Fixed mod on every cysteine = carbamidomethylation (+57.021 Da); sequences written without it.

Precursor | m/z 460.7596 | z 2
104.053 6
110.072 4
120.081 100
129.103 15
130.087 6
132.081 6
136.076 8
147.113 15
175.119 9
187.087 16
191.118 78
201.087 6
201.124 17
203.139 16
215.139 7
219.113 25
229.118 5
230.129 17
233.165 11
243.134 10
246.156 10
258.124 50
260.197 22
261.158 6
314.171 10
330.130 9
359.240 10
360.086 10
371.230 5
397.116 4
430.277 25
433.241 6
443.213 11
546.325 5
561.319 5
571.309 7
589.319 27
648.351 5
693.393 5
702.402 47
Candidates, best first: {"AFLEAELK": "98%"}
PTMs: none; Calculated monoisotopic mass: 919.5015 Da; Error: +3.4 ppm; Explained intensity: 63%; Bonds covered: 4 of 7; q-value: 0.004; Neutral mass: 919.505 Da; Cleavage: one end was not made by the enzyme
What each peak is:
104.053 6 unassigned
110.072 4 unassigned
120.081 100 Imm-F
129.103 15 y1-H2O
130.087 6 y1-NH3
132.081 6 unassigned
136.076 8 unassigned
147.113 15 y1
175.119 9 unassigned
187.087 16 unassigned
191.118 78 a2
201.087 6 int. EA
201.124 17 unassigned
203.139 16 unassigned
215.139 7 int. LE-CO
219.113 25 b2
229.118 5 unassigned
230.129 17 unassigned
233.165 11 int. FL-CO
243.134 10 int. LE
246.156 10 unassigned
258.124 50 unassigned
260.197 22 y2
261.158 6 int. FL
314.171 10 int. LEA
330.130 9 int. EAE
359.240 10 unassigned
360.086 10 unassigned
371.230 5 y3-H2O
397.116 4 unassigned
430.277 25 unassigned
433.241 6 unassigned
443.213 11 int. LEAE
546.325 5 unassigned
561.319 5 unassigned
571.309 7 y5-H2O
589.319 27 y5
648.351 5 unassigned
693.393 5 unassigned
702.402 47 y6

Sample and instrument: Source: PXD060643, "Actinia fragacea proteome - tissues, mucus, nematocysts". Species of origin: Actinia fragacea. Conditions of this sample: extract: SDT buffer protein extract, trypsin digest. The enzyme used for digestion was trypsin. Acquisition: HCD on Q Exactive HF.